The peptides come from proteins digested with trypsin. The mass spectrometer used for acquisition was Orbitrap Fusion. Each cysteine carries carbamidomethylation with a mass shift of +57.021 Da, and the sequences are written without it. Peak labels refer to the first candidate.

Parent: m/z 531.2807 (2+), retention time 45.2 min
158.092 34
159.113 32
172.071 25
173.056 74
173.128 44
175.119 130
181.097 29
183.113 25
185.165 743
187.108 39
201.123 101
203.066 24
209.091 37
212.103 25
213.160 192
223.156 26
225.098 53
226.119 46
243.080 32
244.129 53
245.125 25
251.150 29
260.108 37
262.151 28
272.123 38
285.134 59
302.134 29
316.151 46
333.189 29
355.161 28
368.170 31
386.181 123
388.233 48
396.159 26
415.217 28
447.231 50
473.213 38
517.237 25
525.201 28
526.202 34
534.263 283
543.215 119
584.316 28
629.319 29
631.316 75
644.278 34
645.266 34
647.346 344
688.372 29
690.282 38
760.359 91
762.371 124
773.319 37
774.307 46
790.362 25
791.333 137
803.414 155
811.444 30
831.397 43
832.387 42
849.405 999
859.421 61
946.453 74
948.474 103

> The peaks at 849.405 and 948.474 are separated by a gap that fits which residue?
The gap comes to 99.069. The residue that fits is valine (V), residue mass 99.068.

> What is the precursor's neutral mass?
The calculation (m/z − 1.00728) × 2 returns 1060.547 Da.

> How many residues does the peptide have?
10 amino acid residues.

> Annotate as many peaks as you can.
y1 +R at 175.12; y2 +S at 262.15; y3 +A at 333.19; y4 +N at 447.23; y5 +S at 534.26; y6 +I at 647.35; y7 +D at 762.37; y8 +S at 849.41; y9 +V at 948.47; b2 +LV at 213.16; b4 +SD at 415.22; y1-NH3 at 158.09; y2-NH3 at 245.13; y5-NH3 at 517.24; y8-H2O at 831.40; y8-NH3 at 832.39; a2 at 185.17; int VS-CO at 159.11; int IS-CO at 173.13; int IS-H2O at 183.11; int VS at 187.11; int IS at 201.12; int SD at 203.07; int VSD at 302.13; int SDI at 316.15

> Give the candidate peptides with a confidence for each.
LVSDISNASR - 99%